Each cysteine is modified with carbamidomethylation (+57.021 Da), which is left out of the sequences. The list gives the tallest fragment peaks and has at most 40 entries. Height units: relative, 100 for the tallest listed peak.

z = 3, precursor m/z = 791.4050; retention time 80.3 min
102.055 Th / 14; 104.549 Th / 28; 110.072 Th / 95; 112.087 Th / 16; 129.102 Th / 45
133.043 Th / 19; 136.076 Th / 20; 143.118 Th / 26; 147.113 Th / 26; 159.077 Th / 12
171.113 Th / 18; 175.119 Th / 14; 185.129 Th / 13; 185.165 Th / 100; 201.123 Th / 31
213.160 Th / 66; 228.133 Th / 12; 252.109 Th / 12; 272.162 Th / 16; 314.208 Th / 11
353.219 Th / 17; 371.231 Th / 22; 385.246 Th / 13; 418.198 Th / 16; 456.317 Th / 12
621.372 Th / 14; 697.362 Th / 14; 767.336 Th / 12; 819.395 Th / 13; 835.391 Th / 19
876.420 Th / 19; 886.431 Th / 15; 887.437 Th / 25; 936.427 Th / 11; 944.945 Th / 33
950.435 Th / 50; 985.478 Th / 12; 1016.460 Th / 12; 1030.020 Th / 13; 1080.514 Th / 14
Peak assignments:
y1+ +K: 147.113
y11++: 697.362
y13++ +ED: 819.395
y14++ +N: 876.420
y15++ +H: 944.945
y17++ +GI: 1030.020
b2+ +LV: 213.160
b3+ +T: 314.208
b4+ +G: 371.231
b6+ +IH: 621.372
y1-H2O+: 129.102
y15-NH3++: 936.427
b4-H2O+: 353.219
a2+: 185.165
GI-CO internal: 143.118
TG internal: 159.077
GI internal: 171.113
VT internal: 201.123
HN internal: 252.109
TGI internal: 272.162
E immonium: 102.055
H immonium: 110.072
R-NH3 immonium: 112.087
Y immonium: 136.076
Peptide: LVTGIHNEDTIEQYRENGRK
Conf.: fairly high, 90%
Share of listed intensity explained: 70%; Backbone bonds with an ion: 8 of 19; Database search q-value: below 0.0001; Source protein: Argininosuccinate synthase (argG, Q7WKW7); Order not shown by the fragments: L1-V2, E8-D9, T10-R19

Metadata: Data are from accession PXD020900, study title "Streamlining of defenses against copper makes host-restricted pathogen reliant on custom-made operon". The sample was obtained from Bordetella bronchiseptica. Conditions of this sample: material: cells; medium: Stainer-Scholte medium. Protein cleavage by trypsin. MS used: Q Exactive.